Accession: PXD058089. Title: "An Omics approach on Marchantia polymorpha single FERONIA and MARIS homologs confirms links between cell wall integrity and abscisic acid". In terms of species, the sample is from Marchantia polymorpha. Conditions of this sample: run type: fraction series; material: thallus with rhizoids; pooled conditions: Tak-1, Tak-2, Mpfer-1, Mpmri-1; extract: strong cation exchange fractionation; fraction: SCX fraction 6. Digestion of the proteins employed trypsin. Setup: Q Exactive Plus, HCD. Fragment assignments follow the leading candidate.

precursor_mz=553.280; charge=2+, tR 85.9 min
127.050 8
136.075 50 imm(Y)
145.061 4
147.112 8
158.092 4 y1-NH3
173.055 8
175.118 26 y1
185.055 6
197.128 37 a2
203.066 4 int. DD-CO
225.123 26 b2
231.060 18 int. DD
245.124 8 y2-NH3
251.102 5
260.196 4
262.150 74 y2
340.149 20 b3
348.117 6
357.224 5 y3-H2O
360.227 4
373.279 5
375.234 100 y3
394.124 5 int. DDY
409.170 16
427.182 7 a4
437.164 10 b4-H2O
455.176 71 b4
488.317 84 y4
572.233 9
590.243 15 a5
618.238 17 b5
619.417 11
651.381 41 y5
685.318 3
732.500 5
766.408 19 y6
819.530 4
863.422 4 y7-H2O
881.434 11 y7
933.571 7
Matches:
1) [Gln->pyro-Glu]-QLDDYLLSR | confident
PTMs: cyclisation to pyroglutamate on the N-terminus; Calculated monoisotopic mass: 1104.5451 Da; Share of listed intensity explained: 85%; Cleavages seen: 7 of 8; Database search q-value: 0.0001; Neutral mass: 1104.545 Da
Likely also present: GDGGSIFVLLK/2 at m/z 553.32, with 147.112 y1; 173.055 b2; 260.196 y2; 373.279 y3; 619.417 y5; 732.500 y6; 819.530 y7; 933.571 y9